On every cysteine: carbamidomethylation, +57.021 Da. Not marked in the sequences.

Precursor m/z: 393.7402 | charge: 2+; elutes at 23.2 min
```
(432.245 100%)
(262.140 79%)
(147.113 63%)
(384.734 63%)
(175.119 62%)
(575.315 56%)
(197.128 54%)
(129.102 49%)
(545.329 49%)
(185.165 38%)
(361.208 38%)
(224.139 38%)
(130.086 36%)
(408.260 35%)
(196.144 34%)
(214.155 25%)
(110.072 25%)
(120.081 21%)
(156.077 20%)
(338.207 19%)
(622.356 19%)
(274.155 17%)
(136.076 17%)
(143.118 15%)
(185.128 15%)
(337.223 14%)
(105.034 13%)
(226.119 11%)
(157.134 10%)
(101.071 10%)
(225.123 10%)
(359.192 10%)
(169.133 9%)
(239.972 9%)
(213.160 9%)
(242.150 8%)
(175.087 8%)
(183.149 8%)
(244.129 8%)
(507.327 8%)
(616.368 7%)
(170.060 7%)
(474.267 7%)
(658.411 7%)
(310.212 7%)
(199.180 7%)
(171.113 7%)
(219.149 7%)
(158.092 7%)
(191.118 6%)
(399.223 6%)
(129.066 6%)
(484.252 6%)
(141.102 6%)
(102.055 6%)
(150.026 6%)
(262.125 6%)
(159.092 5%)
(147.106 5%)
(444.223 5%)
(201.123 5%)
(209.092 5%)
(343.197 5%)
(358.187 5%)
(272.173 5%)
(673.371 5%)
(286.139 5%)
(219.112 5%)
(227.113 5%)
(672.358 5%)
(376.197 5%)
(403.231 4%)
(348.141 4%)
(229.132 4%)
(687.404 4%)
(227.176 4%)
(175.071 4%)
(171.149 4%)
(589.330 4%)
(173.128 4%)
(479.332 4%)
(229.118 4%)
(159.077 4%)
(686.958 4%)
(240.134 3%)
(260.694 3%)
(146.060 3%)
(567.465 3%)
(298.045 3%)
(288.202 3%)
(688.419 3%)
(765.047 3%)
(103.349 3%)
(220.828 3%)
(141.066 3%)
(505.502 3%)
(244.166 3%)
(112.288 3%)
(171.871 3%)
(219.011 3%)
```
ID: QLIAVDK
Confidence: confident
Theoretical neutral mass: 785.4647 Da; Precursor mass error: +1.5 ppm; Bonds covered: 6 of 6; Protein: Branched-chain-amino-acid aminotransferase (ilvE, P9WQ75); Protein positions: 125-131; Organism: Mycobacterium tuberculosis; Measured neutral mass: 785.466 Da; Stretches of unproven order: none
Fragment annotation: [(432.245, "y4"), (262.140, "y2"), (147.113, "y1"), (384.734, "prec-H2O++"), (129.102, "y1-H2O"), (545.329, "y5"), (361.208, "y3"), (224.139, "b2-H2O"), (130.086, "y1-NH3"), (408.260, "b4-H2O"), (214.155, "a2"), (338.207, "b3-NH3"), (622.356, "b6-H2O"), (143.118, "AV-CO internal"), (185.128, "IA internal"), (337.223, "b3-H2O"), (157.134, "IA-CO internal"), (101.071, "a1"), (225.123, "b2-NH3"), (242.150, "b2"), (244.129, "y2-H2O"), (507.327, "b5-H2O"), (658.411, "y6"), (199.180, "LI-CO internal"), (171.113, "AV internal"), (399.223, "IAVD internal"), (343.197, "y3-H2O"), (286.139, "AVD internal"), (227.176, "LI internal")]

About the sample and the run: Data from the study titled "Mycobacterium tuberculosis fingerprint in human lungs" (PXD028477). Species listed for the study: Homo sapiens and Mycobacterium tuberculosis H37Rv. Recorded for this sample: material: exhaled breath condensate; extract: total protein, trypsin digest. The proteins underwent trypsin digestion. The experiment used Q Exactive HF-X as its mass spectrometer.